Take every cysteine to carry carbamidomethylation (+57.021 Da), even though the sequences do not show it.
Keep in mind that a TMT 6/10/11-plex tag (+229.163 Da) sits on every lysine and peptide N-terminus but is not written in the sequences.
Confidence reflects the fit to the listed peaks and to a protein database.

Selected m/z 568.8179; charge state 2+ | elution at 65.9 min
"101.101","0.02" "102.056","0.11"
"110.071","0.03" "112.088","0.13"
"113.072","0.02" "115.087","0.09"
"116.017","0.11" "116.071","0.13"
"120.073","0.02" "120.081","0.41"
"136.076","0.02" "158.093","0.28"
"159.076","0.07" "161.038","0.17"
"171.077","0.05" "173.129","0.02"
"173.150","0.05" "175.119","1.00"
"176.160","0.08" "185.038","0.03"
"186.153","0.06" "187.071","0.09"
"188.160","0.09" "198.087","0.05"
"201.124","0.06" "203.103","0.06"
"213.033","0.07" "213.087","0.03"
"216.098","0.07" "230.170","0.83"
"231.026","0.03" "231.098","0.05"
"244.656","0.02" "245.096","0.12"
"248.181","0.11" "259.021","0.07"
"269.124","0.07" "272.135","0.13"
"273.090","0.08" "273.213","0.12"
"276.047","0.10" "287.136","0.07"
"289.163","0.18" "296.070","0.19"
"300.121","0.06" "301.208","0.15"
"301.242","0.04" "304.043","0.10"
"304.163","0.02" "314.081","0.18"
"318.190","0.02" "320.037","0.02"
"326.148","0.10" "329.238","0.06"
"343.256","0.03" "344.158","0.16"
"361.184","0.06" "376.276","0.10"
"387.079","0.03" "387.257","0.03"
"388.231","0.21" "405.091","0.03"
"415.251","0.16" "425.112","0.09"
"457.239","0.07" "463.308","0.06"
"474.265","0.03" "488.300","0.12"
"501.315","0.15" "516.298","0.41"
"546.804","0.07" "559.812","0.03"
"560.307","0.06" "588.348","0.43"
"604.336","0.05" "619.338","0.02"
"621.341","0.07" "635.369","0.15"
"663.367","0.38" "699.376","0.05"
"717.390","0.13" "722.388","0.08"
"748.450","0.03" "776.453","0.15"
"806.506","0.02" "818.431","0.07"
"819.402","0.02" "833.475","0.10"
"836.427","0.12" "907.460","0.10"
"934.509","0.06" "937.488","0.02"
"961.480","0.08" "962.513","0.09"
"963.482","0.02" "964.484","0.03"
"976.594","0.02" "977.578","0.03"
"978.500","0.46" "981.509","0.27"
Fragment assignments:
175.119 y1
304.163 y2
361.184 y3
474.265 y4
621.341 y5
722.388 y6
836.427 y7
301.208 b1
415.251 b2
516.298 b3
663.367 b4
776.453 b5
833.475 b6
962.513 b7
158.093 y1-NH3
287.136 y2-NH3
344.158 y3-NH3
457.239 y4-NH3
819.402 y7-NH3
273.213 a1
387.257 a2
488.300 a3
635.369 a4
559.812 precursor-H2O^2+
560.307 precursor-NH3^2+
102.056 immonium E
112.088 immonium R-NH3
120.081 immonium F
230.170 cleaved tag
Sequence: ANTFLGER - 99%
Mods: only the fixed ones | Formula: C47[13C]4H82N13[15N]O15 | Calculated monoisotopic mass: 1135.6189 Da | Intensity explained: 48% | Bond coverage: 7 of 7 | From protein: C4a anaphylatoxin (A0ABI7YU38) | Precursor neutral mass: 1135.621 Da | Order taken from the database: none

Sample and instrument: The sample was obtained from Felis catus. Sample details: material: serum. Digestion was done with trypsin. Instrument of acquisition: Q Exactive.